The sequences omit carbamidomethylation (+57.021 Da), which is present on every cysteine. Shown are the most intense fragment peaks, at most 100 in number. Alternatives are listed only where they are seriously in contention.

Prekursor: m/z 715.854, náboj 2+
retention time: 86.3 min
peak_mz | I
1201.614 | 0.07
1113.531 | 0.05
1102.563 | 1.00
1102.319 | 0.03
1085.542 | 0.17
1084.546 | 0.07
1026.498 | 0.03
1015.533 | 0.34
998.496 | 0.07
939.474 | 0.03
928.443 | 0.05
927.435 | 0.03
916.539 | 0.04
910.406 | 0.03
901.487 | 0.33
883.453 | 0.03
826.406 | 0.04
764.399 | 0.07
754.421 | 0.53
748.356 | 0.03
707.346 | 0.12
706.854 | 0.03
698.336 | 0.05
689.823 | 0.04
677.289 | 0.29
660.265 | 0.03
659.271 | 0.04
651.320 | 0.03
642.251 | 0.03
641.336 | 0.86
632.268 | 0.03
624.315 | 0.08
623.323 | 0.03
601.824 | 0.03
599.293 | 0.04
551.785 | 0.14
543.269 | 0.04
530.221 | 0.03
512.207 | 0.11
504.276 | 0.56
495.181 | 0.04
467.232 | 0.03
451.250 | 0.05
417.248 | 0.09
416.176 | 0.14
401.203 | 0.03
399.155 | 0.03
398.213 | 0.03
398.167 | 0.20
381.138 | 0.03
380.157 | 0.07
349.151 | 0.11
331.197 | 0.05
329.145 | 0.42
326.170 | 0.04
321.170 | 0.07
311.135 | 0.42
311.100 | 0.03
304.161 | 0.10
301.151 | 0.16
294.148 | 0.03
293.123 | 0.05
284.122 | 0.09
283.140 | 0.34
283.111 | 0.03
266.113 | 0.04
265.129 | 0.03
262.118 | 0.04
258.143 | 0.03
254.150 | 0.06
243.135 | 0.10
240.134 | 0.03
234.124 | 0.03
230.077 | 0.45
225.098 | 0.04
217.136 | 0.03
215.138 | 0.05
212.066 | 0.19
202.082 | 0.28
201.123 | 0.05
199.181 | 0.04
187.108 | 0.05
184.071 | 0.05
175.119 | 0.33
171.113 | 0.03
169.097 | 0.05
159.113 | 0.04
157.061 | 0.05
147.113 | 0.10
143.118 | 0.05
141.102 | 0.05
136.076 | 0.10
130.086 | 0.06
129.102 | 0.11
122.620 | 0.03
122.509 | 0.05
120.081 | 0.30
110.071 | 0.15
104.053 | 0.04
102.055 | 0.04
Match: (+27.99)-NSVSNFLHSLER
Assignment confidence: 90%
Modified residues: formylation on the N-terminus; Explained intensity: 77%; Backbone bonds with an ion: 10 of 11; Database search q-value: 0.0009; Protein match: Acetyl-CoA carboxylase 1 (ACACA, Q13085); Order taken from the database: N1-S2
Peak labels: 175.119 y1 +R; 304.161 y2 +E; 417.248 y3 +L; 504.276 y4 +S; 641.336 y5 +H; 754.421 y6 +L; 901.487 y7 +F; 451.250 y7++; 1015.533 y8 +N; 1102.563 y9 +S; 551.785 y9++; 230.077 b2 +(+27.99)-NS; 329.145 b3 +V; 416.176 b4 +S; 530.221 b5 +N; 677.289 b6 +F; 927.435 b8 +LH; 623.323 y5-H2O; 624.315 y5-NH3; 998.496 y8-NH3; 1084.546 y9-H2O; 1085.542 y9-NH3; 543.269 y9-NH3++; 212.066 b2-H2O; 311.135 b3-H2O; 398.167 b4-H2O; 399.155 b4-NH3; 512.207 b5-H2O; 659.271 b6-H2O; 660.265 b6-NH3; 910.406 b8-NH3; 202.082 a2; 301.151 a3; 706.854 prec-H2O++; 707.346 prec-NH3++; 159.113 internal-SV-CO; 169.097 internal-SV-H2O; 187.108 internal-SV; 201.123 internal-SL; 215.138 internal-LE-CO; 225.098 internal-HS; 234.124 internal-NF-CO; 243.135 internal-LE; 262.118 internal-NF; 349.151 internal-SNF; 102.055 immonium E; 110.071 immonium H; 120.081 immonium F

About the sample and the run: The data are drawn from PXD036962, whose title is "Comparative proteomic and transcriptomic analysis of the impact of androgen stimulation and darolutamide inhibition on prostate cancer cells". In terms of species, the sample is from Homo sapiens. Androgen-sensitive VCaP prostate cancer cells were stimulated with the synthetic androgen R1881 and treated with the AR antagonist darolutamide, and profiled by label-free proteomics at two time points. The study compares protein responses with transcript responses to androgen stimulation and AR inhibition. Sample conditions: strain: VCaP; material: prostate cancer cell line. Protein digestion was performed with trypsin. MS/MS on Q Exactive Plus, fragmentation by HCD.